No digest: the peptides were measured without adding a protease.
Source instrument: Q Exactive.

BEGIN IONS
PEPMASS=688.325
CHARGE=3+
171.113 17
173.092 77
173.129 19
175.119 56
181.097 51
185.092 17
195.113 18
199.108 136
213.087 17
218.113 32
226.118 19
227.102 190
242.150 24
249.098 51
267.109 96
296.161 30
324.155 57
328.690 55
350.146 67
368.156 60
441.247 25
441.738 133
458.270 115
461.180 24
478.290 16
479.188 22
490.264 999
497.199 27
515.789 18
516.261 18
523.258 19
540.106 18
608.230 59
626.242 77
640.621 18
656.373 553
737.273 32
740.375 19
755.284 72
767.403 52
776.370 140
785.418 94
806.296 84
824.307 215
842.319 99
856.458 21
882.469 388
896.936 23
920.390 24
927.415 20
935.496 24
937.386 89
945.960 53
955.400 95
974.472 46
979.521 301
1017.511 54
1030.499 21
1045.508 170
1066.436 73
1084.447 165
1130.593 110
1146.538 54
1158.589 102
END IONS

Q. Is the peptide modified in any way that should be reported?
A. No, there is none to report.

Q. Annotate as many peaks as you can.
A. 171.11 [internal PT-CO], 175.12 [y1+], 181.10 [internal PT-H2O], 185.09 [internal PS], 195.11 [internal PP], 199.11 [internal PT], 227.10 [internal EP], 249.10 [b2-H2O+], 267.11 [b2+], 296.16 [internal PTP], 324.16 [internal EPP], 328.69 [y6++], 350.15 [b3-H2O+], 368.16 [b3+], 441.25 [y4-NH3+], 441.74 [y8++], 458.27 [y4+], 479.19 [b4-H2O+], 490.26 [y9++], 497.20 [b4+], 608.23 [b5-H2O+], 626.24 [b5+], 656.37 [y6+], 737.27 [b6-H2O+], 755.28 [b6+], 767.40 [y7-H2O+], 785.42 [y7+], 824.31 [b7-H2O+], 842.32 [b7+], 882.47 [y8+], 937.39 [b8-H2O+], 955.40 [b8+], 979.52 [y9+], 1066.44 [b9-H2O+], 1084.45 [b9+]

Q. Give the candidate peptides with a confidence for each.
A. EHTEEESLEPPEPTPSVR
Match probability: 99%

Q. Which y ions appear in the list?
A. y1, y4, y6, y7, y8 and y9.

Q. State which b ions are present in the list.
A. b2, b3, b4, b5, b6, b7, b8 and b9.

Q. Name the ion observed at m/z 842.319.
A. The m/z 842.319 peak is b7+, meaning the first 7 residues (EHTEEES), charge 1+.

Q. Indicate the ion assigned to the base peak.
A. Identity of m/z 490.264: y9++ - the last 9 residues (PPEPTPSVR), charge 2+.